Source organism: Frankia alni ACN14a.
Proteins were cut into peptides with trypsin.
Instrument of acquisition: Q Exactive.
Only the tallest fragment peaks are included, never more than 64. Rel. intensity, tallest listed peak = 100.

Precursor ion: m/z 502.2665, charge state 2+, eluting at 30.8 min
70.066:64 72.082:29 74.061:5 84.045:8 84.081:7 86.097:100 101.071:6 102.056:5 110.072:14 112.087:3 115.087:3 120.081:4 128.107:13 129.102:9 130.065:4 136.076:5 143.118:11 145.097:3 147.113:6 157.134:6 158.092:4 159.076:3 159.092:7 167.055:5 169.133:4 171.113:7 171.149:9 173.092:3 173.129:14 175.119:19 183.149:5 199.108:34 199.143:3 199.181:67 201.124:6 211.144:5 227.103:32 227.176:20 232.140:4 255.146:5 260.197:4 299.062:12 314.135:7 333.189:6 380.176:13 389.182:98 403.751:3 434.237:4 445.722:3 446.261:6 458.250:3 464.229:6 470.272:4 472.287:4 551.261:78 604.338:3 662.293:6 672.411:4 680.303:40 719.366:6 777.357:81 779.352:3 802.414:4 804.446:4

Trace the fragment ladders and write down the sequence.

Precursor record: m/z 502.2665 | charge 2+ | neutral mass 1002.518 Da.

y series, C-terminal end first, starting from the mass of water plus a proton (19.018):
y1 175.119: +156.101 = R
y2 232.140: +57.021 = G
y3 333.189: +101.049 = T
y4 464.229: +131.040 = M
y5 551.261: +87.032 = S
y6 680.303: +129.042 = E
y7 777.357: +97.054 = P
From the last y ion to the whole peptide (MH+): 226.17 = tentatively L/I + L/I

Putting the steps together: [226.17]PESMTGR. This is not a full sequence.

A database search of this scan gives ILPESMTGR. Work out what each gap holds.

- IL: calculated 226.168, observed 226.17
The whole peptide comes to 1002.517 Da, against 1002.518 measured.

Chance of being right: 99%
Annotation: 70.066: immonium P, 74.061: immonium T, 84.045: immonium E-H2O, 86.097: immonium L/I, 102.056: immonium E, 112.087: immonium R-NH3, 158.092: y1-NH3, 159.076: int TG, 175.119: y1, 183.149: int LP-CO, 199.108: int PE-CO, 199.181: a2, 211.144: int LP, 227.103: int PE, 227.176: b2, 232.140: y2, 314.135: int PES, 333.189: y3, 380.176: y7-H2O^2, 389.182: y7^2, 445.722: y8^2, 464.229: y4, 551.261: y5, 662.293: y6-H2O, 680.303: y6, 777.357: y7